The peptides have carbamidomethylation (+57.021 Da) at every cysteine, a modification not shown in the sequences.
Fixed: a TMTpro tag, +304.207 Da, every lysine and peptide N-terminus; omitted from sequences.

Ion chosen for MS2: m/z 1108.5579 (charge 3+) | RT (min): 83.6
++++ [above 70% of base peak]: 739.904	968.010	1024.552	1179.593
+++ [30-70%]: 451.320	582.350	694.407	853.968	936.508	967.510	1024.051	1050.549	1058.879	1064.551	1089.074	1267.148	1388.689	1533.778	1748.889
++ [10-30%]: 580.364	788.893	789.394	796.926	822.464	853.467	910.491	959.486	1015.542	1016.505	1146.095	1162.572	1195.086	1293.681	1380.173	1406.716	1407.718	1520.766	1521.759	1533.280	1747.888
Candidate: KELS[Phospho]DEADNLNNIENNQNEK [confident, 99%]
Mods: phosphorylation on S4 | Calculated mass: 3322.6500 Da | Precursor error: +0.6 ppm | Intensity explained: 76% | Backbone bonds with an ion: 11 of 19 | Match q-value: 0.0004 | Source protein: SRAP domain-containing protein, putative (PF3D7_1202100.1, Q8I624) | Taxon: Plasmodium falciparum | Order not fixed by the main ion series: K1-D8, N9-L10
Peaks accounted for:
- y1, 451.320
- y2, 580.364
- b5-H3PO4²⁺, 582.350
- y3, 694.407
- b8-H3PO4²⁺, 739.904
- b8²⁺, 788.893
- b8²⁺+i, 789.394
- b9-H3PO4²⁺, 796.926
- y4, 822.464
- b10-H3PO4²⁺, 853.467
- b10-H3PO4²⁺+i, 853.968
- b11-H3PO4²⁺, 910.491
- y5, 936.508
- b11²⁺, 959.486
- b12-H3PO4²⁺, 967.510
- b12-H3PO4²⁺+i, 968.010
- b12²⁺, 1016.505
- b13-H3PO4²⁺, 1024.051
- b13-H3PO4²⁺+i, 1024.552
- y6, 1050.549
- y7-NH3, 1162.572
- y7, 1179.593
- y9, 1406.716
- y9+i, 1407.718
- y10, 1520.766
- y10+i, 1521.759
- y12, 1747.888
- y12+i, 1748.889

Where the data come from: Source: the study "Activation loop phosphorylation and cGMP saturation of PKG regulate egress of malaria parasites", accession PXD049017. Taxon: Plasmodium falciparum 3D7. Proteins were cut into peptides with trypsin. Fragmentation: CID; instrument: Orbitrap Eclipse.